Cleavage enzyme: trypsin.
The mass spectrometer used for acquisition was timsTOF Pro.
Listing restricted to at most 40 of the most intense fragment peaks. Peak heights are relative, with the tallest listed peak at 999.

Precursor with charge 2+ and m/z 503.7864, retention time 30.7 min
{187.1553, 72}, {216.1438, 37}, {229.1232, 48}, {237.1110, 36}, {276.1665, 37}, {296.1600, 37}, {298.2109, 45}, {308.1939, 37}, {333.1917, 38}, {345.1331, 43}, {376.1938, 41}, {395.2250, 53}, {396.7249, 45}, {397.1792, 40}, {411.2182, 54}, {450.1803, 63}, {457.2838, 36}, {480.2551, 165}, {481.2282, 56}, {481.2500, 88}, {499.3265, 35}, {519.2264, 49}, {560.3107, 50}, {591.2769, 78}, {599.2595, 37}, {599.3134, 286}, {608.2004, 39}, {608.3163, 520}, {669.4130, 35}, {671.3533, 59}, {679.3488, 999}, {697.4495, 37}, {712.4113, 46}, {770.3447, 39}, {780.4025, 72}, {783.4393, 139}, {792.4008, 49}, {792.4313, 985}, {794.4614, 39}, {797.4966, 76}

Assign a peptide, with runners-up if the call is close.
TLLAQSFAR
Est. probability: 99%
Not ruled out: nothing close

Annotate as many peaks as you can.
| m/z | ion |
|---|---|
| 298.2109 | int. LLA |
| 376.1938 | y(3)-NH3 |
| 396.7249 | y(7)^2 |
| 480.2551 | y(4) |
| 591.2769 | y(5)-NH3 |
| 608.3163 | y(5) |
| 679.3488 | y(6) |
| 792.4313 | y(7) |

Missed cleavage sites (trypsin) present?
Zero missed sites.

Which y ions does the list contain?
y4, y5, y6 and y7.

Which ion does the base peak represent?
m/z: 679.3488 | Ion: y(6) | Description: the last 6 residues (AQSFAR), charge 1+